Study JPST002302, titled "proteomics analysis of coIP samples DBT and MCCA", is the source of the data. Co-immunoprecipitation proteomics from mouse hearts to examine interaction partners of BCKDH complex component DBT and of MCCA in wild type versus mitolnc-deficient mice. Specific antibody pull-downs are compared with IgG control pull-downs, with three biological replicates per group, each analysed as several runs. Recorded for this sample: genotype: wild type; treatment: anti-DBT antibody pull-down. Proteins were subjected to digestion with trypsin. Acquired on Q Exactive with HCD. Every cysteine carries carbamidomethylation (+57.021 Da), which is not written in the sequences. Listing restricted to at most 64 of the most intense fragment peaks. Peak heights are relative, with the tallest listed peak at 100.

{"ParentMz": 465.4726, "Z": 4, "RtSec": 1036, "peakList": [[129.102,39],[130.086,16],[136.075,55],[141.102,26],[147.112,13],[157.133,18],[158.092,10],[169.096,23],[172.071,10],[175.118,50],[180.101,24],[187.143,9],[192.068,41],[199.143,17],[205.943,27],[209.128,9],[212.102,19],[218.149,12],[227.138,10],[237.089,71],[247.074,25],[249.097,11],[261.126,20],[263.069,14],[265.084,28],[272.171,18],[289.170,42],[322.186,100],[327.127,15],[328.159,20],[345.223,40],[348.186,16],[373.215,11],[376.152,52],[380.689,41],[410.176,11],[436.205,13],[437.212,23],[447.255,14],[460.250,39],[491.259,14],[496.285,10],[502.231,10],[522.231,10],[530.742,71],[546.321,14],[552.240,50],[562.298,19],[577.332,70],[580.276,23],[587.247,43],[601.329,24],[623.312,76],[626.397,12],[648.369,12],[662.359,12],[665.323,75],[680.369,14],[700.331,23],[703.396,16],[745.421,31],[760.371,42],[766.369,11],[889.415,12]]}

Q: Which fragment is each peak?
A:
y1 +R	175.118
y3 +VA	345.223
y4 +D	460.250
y5 +Y	623.312
y6 +H	760.371
y6²⁺	380.689
y7 +E	889.415
y8²⁺ +N	502.231
y9²⁺ +G	530.742
y10²⁺ +V	580.276
b2 +IM(+15.99)	261.126
b3 +D	376.152
b5 +PN	587.247
b6 +I	700.331
y1-NH3	158.092
y7-H2O²⁺	436.205
y9-NH3²⁺	522.231
DPN internal	327.127
imm(Y)	136.075

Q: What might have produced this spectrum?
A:
* IM(+15.99)DPNIVGNEHYDVAR: 99%

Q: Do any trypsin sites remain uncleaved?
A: There are none.